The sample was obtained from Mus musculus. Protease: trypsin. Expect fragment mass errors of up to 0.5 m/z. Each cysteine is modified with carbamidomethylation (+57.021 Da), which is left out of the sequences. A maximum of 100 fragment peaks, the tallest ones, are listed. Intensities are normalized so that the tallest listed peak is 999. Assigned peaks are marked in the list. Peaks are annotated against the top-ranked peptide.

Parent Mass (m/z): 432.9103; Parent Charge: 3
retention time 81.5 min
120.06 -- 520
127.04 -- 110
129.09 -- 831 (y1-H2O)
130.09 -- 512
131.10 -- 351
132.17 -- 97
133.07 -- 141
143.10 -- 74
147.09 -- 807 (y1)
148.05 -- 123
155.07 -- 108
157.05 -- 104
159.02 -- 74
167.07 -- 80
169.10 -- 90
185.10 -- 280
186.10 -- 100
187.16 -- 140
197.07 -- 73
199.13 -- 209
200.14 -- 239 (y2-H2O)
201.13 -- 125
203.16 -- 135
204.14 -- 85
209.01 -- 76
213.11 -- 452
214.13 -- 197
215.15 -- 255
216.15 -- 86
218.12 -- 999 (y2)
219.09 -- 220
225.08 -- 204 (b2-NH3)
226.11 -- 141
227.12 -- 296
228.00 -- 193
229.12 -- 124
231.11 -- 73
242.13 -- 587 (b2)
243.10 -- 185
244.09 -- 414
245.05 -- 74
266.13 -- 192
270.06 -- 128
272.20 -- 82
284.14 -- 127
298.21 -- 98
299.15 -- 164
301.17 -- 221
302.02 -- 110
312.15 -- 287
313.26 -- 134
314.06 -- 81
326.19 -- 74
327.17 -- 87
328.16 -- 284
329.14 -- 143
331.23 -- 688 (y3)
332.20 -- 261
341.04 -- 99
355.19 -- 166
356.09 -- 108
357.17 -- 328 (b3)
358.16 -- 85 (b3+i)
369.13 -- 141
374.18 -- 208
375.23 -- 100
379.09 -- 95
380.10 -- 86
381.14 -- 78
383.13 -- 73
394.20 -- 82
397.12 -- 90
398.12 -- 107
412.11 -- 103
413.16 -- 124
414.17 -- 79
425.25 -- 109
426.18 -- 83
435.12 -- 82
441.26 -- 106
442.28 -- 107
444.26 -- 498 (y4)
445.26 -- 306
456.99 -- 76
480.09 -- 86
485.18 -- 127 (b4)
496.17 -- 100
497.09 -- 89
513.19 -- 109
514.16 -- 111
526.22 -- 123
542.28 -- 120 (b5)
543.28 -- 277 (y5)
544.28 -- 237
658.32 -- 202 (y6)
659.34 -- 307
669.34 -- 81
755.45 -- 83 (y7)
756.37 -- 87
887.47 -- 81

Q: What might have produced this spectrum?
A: LQDQGPDVLLAK
Probability correct: 0.99

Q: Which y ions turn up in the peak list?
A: y1, y2, y3, y4, y5, y6 and y7.

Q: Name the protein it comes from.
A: Inter alpha-trypsin inhibitor, heavy chain 4 (Itih4, A6X935), residues 497 to 508.